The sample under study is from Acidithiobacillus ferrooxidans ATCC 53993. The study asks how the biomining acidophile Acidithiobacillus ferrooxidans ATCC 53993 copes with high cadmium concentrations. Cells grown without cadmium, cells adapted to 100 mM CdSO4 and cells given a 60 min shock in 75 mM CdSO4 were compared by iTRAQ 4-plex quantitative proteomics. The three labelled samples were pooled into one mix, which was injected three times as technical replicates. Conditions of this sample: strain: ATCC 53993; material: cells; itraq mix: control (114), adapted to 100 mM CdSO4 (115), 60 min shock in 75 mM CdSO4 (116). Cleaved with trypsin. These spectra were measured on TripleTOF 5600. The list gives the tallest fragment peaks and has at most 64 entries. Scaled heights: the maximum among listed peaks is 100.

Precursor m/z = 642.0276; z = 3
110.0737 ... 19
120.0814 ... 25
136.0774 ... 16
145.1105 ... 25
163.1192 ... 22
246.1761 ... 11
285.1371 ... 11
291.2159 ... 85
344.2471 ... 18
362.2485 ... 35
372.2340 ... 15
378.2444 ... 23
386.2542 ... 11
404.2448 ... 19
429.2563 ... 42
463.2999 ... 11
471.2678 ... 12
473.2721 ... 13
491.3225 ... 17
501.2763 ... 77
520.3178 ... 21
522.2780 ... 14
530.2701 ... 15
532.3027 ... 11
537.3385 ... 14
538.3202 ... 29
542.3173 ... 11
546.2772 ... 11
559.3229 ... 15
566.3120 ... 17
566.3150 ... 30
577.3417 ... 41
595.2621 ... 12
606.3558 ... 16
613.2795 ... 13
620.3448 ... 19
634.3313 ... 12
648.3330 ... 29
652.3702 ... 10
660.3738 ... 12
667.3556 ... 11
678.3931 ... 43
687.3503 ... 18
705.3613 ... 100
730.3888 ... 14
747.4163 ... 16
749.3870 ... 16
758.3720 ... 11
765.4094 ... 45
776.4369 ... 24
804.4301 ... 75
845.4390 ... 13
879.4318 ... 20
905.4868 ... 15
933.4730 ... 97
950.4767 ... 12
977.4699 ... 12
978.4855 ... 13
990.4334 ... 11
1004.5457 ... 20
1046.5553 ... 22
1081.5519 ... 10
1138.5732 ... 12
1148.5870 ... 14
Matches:
1. (itraq4)-LQDFGVEILSTGGTAK(itraq4) | 99%
PTMs: an iTRAQ 4-plex tag on the N-terminus and an iTRAQ 4-plex tag on K16; Theoretical neutral mass: 1923.0557 Da; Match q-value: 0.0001; Protein match: Bifunctional purine biosynthesis protein PurH (purH, B5EL42); Location: 24-39; Species: Acidithiobacillus ferrooxidans; Residues the ladder does not order: L1-Q2
Identified fragments: {"120.0814": "Imm-F", "291.2159": "y1", "362.2485": "y2", "386.2542": "b2", "463.2999": "y3", "473.2721": "a3", "501.2763": "b3", "520.3178": "y4", "559.3229": "y5-H2O", "577.3417": "y5", "620.3448": "a4", "648.3330": "b4", "660.3738": "y6-H2O", "678.3931": "y6", "687.3503": "b5-H2O", "705.3613": "b5", "747.4163": "y7-H2O", "765.4094": "y7", "776.4369": "a6", "804.4301": "b6", "933.4730": "b7", "1046.5553": "b8"}